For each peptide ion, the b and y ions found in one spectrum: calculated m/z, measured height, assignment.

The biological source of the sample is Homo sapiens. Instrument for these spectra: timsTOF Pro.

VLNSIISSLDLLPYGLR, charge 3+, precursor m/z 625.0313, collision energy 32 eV
508.288[39] (y4) | 605.341[100] (y5)
640.403[45] (b6) | 718.425[30] (y6)
831.509[38] (y7) | 946.536[35] (y8)
1042.578[49] (b10)

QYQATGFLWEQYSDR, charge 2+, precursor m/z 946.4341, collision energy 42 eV
377.178[53] (y3) | 420.188[79] (b3)
491.225[100] (b4) | 540.241[55] (y4)
592.273[34] (b5) | 668.300[46] (y5)
796.362[38] (b7) | 797.342[23] (y6)
909.446[23] (b8) | 983.422[59] (y7)
1095.526[57] (b9) | 1096.506[31] (y8)
1243.574[11] (y9) | 1300.596[61] (y10)
1401.643[33] (y11) | 1472.680[35] (y12)

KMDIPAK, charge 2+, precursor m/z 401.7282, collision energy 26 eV
315.203[100] (y3) | 375.170[77] (b3)
428.287[73] (y4) | 488.254[54] (b4)
543.314[76] (y5) | 674.354[46] (y6)

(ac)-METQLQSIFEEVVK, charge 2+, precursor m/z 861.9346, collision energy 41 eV
303.101[21] (b2) | 345.250[60] (y3)
404.149[65] (b3) | 474.292[73] (y4)
532.207[46] (b4) | 603.335[16] (y5)
645.291[42] (b5) | 750.403[46] (y6)
773.350[27] (b6) | 860.382[32] (b7)
863.487[100] (y7) | 950.519[36] (y8)
1078.578[28] (y9) | 1191.662[27] (y10)
1319.721[65] (y11)

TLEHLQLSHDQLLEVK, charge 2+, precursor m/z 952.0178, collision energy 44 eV
488.308[60] (y4) | 594.325[60] (b5)
601.392[52] (y5) | 722.383[55] (b6)
835.467[66] (b7) | 922.499[100] (b8)
1415.728[27] (b12)

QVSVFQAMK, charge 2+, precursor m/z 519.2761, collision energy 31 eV
278.153[36] (y2) | 349.190[42] (y3)
477.249[27] (y4) | 624.317[100] (y5)
689.362[34] (b6) | 723.386[45] (y6)
810.418[75] (y7) | 891.439[12] (b8)
909.486[28] (y8)

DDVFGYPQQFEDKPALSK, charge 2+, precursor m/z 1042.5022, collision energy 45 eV
330.130[94] (b3) | 477.198[52] (b4)
515.319[43] (y5) | 534.219[63] (b5)
643.414[52] (y6) | 697.283[85] (b6)
794.336[16] (b7) | 887.483[100] (y8)
1034.552[59] (y9) | 1050.453[61] (b9)
1162.610[41] (y10) | 1197.521[66] (b10)
1387.722[81] (y12)

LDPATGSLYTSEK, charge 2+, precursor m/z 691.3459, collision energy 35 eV
363.187[99] (y3) | 464.235[69] (y4)
627.298[63] (y5) | 740.383[95] (y6)
827.415[72] (y7) | 884.436[57] (y8)
985.484[50] (y9) | 1056.521[100] (y10)
1153.573[57] (y11)

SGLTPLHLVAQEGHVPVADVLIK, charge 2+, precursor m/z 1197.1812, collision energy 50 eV
359.193[100] (b4) | 373.281[83] (y3)
706.388[71] (b7) | 854.535[50] (y8)
953.603[72] (y9) | 989.578[73] (b10)
1090.662[8] (y10) | 1117.636[54] (b11)
1246.679[42] (b12) | 1303.700[53] (b13)

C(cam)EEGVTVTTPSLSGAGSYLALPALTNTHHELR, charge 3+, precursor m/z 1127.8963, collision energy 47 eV
290.081[99] (b2) | 417.246[43] (y3)
476.145[24] (b4) | 504.254[81] (y8^2+)
575.213[61] (b5) | 676.261[61] (b6)
701.383[100] (y12^2+) | 775.329[69] (b7)
876.377[55] (b8) | 977.424[51] (b9)
1007.502[39] (y8) | 1203.132[84] (y23^2+)
1253.656[46] (y24^2+) | 1288.676[38] (y11)
1304.180[54] (y25^2+) | 1404.238[71] (y27^2+)

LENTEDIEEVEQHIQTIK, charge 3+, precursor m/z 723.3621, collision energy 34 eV
458.225[100] (b4) | 602.387[74] (y5)
733.896[71] (y12^2+) | 791.410[72] (y13^2+)
855.931[72] (y14^2+) | 963.476[79] (y16^2+)
1027.997[56] (y17^2+) | 1224.658[40] (y10)
1466.785[60] (y12) | 1566.692[44] (b13)

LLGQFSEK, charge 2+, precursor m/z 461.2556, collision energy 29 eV
276.155[33] (y2) | 363.187[68] (y3)
510.256[68] (y4) | 638.314[48] (y5)
695.336[100] (y6) | 808.420[24] (y7)

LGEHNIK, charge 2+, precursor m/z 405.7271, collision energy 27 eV
374.240[37] (y3) | 437.214[66] (b4)
511.299[89] (y4) | 551.257[41] (b5)
640.341[56] (y5) | 697.363[100] (y6)

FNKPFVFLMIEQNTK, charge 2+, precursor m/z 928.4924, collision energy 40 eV
390.214[48] (b3) | 490.262[34] (y4)
619.305[63] (y5) | 634.335[57] (b5)
732.389[62] (y6) | 733.403[36] (b6)
863.429[100] (y7) | 880.472[45] (b7)
976.513[51] (y8) | 1123.582[34] (y9)
1124.596[48] (b9) | 1466.771[6] (y12)